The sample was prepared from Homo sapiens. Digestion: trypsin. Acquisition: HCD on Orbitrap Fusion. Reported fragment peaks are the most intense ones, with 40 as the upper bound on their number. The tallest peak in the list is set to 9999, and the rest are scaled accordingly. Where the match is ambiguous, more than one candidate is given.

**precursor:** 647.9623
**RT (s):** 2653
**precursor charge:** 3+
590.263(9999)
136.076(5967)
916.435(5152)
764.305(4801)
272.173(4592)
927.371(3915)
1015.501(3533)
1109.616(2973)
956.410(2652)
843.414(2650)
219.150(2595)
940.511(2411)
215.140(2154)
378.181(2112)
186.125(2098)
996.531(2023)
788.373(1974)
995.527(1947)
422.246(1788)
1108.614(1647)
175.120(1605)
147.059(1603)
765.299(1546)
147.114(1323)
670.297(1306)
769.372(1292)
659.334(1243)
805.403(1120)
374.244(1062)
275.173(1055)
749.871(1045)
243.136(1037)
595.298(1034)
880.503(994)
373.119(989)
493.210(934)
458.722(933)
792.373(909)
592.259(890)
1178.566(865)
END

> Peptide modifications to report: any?
Yes, propionamide on C10 and carbamidomethylation on C13.

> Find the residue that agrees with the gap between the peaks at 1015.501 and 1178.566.
That is a gap of 163.065, so it matches tyrosine (Y) (residue mass 163.063).

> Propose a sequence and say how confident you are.
FVFHQEQVYC(+71.04)PDC(+57.02)AK
Reliability: good

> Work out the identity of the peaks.
136.076 -> Y immonium, 147.114 -> y1, 219.150 -> a2, 373.119 -> PDC(+57.02) internal, 378.181 -> y3, 458.722 -> b7++, 493.210 -> y4, 590.263 -> y5, 659.334 -> b5, 764.305 -> y6, 788.373 -> b6, 916.435 -> b7, 927.371 -> y7, 1015.501 -> b8, 1178.566 -> b9

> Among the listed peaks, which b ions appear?
b5, b6, b7, b8 and b9.

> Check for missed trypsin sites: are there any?
Zero.

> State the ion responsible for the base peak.
m/z 590.263 is assigned as y5, that is, the last 5 residues (PDCAK), charge 1+.